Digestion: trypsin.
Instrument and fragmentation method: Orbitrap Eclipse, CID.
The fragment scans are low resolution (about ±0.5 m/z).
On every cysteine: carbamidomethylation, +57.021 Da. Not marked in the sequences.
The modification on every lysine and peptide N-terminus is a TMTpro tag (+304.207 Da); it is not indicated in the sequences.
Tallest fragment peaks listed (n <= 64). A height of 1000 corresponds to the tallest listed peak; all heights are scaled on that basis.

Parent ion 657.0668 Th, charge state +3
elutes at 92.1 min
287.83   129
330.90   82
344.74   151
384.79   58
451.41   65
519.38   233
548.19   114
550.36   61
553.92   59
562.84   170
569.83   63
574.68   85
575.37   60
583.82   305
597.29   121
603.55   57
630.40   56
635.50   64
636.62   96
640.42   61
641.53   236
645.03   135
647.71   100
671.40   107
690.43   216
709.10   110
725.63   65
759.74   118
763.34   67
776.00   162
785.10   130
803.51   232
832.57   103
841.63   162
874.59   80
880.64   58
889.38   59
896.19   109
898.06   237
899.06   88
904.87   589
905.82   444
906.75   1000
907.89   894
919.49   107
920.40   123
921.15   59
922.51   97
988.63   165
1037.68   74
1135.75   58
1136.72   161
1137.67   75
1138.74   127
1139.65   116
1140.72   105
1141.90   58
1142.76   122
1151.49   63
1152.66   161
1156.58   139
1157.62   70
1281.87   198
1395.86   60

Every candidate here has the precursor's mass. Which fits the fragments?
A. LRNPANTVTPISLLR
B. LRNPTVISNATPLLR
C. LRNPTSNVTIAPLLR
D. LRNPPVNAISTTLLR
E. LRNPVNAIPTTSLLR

Answer: D
Matched b and y ion counts: 12 for A, 10 for B, 11 for C, 18 for D and 12 for E.

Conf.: confident, 99%
Explained peaks:
583.82,b8 2+
898.06,b14 2+
641.53,y12 2+
803.51,y7
690.43,y6
1281.87,y12
988.63,y9
841.63,b13 2+
344.74,b3 2+
785.10,b12 2+
287.83,b2 2+
548.19,b7 2+
671.40,b3-NH3
832.57,b13-H2O 2+
874.59,y8
725.63,b11-H2O 2+
640.42,b9 2+
1395.86,y13
603.55,y5